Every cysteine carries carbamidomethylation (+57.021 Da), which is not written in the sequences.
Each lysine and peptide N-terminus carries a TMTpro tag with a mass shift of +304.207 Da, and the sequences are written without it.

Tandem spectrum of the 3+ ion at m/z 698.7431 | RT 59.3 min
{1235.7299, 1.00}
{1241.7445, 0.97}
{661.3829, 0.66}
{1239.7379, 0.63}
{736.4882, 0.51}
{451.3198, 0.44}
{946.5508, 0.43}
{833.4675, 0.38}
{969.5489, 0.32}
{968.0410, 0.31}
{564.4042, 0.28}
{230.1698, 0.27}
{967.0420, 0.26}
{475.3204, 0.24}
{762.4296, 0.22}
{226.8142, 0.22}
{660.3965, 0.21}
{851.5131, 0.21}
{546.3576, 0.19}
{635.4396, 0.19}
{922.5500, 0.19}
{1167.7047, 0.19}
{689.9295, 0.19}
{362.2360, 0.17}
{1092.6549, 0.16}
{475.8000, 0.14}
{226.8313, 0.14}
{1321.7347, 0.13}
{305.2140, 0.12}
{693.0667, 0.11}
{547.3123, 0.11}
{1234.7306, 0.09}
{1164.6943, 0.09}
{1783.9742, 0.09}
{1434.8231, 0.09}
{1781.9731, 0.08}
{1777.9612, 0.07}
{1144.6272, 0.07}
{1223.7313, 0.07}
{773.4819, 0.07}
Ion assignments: {"475.8000": "y5++", "1321.7347": "y9+", "1434.8231": "y10+ +L", "547.3123": "b3+ +NGA", "660.3965": "b4+ +L", "773.4819": "b5+ +L", "1144.6272": "b9+", "693.0667": "prec-NH3+++", "305.2140": "whole tag"}
Best match: NGALLNAADKETLR (90%)
Precursor error: -0.7 ppm; Share of listed intensity explained: 10%; Backbone bonds with an ion: 4 of 13; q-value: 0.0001; Protein: Peptidyl-dipeptidase (dcp, Q6MII6); Residues: 146-159; Species: Bdellovibrio bacteriovorus; Neutral mass: 2093.207 Da
Another precursor seems to contribute: GLADTALK [z=2] - y1+ 451.3198, b2+ 475.3204, b3+ 546.3576, y2+ 564.4042, y3+ 635.4396, b4+ 661.3829, y4+ 736.4882, b5+ 762.4296, b6+ 833.4675, y5+ 851.5131, y6+ 922.5500, b7+ 946.5508

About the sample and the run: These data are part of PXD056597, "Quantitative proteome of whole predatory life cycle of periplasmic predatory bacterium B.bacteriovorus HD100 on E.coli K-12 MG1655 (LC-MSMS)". The sample derives from Bdellovibrio bacteriovorus HD100. Recorded for this sample: strain: HD100 and K-12 MG1655; material: cell pellet; genotype: wild type; medium: Ca/HEPES buffer. Digestion protease: trypsin. The data come from Orbitrap Fusion Lumos.